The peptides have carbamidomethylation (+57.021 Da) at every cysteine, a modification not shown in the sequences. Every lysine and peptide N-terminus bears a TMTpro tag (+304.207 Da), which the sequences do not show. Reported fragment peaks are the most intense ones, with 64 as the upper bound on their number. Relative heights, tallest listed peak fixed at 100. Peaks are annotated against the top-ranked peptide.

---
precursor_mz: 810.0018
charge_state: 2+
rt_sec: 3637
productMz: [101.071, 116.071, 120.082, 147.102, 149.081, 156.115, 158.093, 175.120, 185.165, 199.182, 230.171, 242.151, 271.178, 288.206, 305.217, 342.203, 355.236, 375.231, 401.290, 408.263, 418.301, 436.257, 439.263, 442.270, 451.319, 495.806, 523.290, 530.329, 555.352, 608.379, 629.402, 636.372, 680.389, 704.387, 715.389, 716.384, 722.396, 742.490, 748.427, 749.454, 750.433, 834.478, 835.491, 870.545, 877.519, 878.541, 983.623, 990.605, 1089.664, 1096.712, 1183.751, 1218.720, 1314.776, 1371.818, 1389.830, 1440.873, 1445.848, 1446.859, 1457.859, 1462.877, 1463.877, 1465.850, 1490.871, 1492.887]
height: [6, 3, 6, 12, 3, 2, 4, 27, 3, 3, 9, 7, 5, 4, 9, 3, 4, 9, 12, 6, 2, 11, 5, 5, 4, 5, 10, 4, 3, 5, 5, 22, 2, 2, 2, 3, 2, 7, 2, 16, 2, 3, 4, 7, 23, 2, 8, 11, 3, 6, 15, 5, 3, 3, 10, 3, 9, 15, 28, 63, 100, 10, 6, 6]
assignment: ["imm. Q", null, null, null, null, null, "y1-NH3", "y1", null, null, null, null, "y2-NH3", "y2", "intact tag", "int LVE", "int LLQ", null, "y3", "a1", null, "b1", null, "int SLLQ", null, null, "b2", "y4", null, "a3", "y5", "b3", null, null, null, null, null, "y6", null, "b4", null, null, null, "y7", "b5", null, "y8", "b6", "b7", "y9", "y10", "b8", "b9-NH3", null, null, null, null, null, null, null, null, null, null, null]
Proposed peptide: MSLLQLVEILR
ID confidence: very strong
Modifications: only the fixed ones; Precursor error: +4.8 ppm; Share of listed intensity explained: 41%; Cleavages seen: 10 of 10; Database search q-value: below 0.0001; From protein: Unconventional myosin-Ic (Myo1c, Q9WTI7); Observed mass: 1617.989 Da; Residues the ladder does not order: none

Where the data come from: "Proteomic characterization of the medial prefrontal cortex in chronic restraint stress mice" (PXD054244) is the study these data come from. Sampled organism(s): Mus musculus. Experimental condition: material: medial prefrontal cortex. Protein cleavage by trypsin. Instrument: Orbitrap Fusion Lumos.